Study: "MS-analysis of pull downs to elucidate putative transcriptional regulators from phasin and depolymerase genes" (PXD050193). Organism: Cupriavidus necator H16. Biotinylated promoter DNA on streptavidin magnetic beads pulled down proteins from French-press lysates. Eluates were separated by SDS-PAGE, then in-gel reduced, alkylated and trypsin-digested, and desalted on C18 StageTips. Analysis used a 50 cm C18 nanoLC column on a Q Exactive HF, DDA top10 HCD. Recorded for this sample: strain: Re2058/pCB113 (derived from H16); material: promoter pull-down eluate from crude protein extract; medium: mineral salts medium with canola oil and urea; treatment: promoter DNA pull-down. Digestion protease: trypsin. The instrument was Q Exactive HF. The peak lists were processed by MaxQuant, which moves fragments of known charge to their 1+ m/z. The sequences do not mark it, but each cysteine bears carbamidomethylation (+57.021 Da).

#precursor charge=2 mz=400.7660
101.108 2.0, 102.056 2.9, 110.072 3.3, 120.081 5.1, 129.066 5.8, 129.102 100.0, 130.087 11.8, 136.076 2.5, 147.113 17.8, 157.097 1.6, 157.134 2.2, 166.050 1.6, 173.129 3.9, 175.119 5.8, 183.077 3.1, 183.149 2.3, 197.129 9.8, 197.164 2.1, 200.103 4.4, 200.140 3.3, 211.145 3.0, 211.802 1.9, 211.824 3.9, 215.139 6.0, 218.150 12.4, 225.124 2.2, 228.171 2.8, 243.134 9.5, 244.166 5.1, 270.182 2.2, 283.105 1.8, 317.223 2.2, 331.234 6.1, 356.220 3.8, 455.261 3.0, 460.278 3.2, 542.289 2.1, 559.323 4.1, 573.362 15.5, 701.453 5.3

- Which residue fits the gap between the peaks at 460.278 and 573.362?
  Difference 113.084, in line with leucine or isoleucine (L/I) (residue mass 113.084).

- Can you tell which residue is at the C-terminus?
  Lysine (K).

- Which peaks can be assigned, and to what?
  y1 147.113
y2 218.150
y3 331.234
y4 460.278
y5 573.362
y6 701.453
b2 228.171
y1-H2O 129.102
y1-NH3 130.087
y2-H2O 200.140
b2-NH3 211.145
int. LEI 356.220
imm K 101.108
imm E 102.056

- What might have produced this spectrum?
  {"VKLEIAK": "99%"}

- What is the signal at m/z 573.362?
  m/z 573.362, ion y5, the last 5 residues (LEIAK), charge 1+.

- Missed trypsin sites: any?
  1, after K2.

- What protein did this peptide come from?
  Chaperone protein ClpB (clpB1, Q0K9H5), residues 481 to 487.